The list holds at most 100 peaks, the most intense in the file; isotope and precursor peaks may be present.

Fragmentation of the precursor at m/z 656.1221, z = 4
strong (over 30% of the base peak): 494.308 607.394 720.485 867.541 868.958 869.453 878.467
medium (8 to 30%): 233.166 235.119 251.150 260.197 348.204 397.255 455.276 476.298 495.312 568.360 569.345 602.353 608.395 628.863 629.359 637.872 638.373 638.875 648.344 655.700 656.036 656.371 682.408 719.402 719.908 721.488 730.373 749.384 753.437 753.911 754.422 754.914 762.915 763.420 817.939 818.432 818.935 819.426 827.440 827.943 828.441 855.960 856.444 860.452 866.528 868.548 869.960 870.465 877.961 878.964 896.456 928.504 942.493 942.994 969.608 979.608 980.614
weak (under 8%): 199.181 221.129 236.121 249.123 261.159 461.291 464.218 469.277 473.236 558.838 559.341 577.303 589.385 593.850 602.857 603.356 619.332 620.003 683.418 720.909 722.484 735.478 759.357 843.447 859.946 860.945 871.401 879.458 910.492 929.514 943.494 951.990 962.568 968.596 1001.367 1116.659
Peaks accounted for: internal TF-CO (221.129), internal FL-CO (233.166), internal PH (235.119), internal PH M+1 (236.121), internal TF (249.123), internal LH (251.150), y2 (260.197), internal FL (261.159), internal LPH (348.204), y3 (397.255), b4 (455.276), internal LLPH (461.291), y4-H2O (476.298), y4 (494.308), y4 M+1 (495.312), b10++ (558.838), b10++ M+1 (559.341), b5 (568.360), b11-NH3++ (593.850), b11++ (602.353), b11++ M+1 (602.857), b11++ M+2 (603.356), y5 (607.394), y5 M+1 (608.395), b12-H2O++ (628.863), b12++ (637.872), b12++ M+1 (638.373), b12++ M+2 (638.875), b6 (682.408), b6 M+1 (683.418), b13++ (719.402), b13++ M+1 (719.908), y6 (720.485), y6 M+1 (721.488), b7 (753.437), b14-H2O++ (753.911), b14++ (762.915), b14++ M+1 (763.420), b15-H2O++ (818.432), b15-H2O++ M+1 (818.935), b15++ (827.440), b15++ M+1 (827.943), b15++ M+2 (828.441), b8 (866.528), y7 (867.541), y7 M+1 (868.548), b16-H2O++ (868.958), b16-H2O++ M+1 (869.453), b16-H2O++ M+2 (869.960), b16-H2O++ M+3 (870.465), b16++ (877.961), y15++ (878.467), y15++ M+1 (878.964), y15++ M+2 (879.458), b17-H2O++ (942.493), b17-H2O++ M+1 (942.994), b17-H2O++ M+2 (943.494), b9-NH3 (962.568), y8 (968.596), b9 (979.608), b9 M+1 (980.614), b10 (1116.659)
First choice: (carb)-RAALLNAILHSAYSETFLLPHLK
Estimated probability: 99%
Mass error: +3.9 ppm | Share of listed intensity explained: 77% | Backbone bonds with an ion: 18 of 22 | Organism: Homo sapiens | Residues the ladder does not order: R1-L4, L22-K23

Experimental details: Sample from Homo sapiens. The proteins were cleaved with trypsin. For these spectra the fragmentation method was HCD.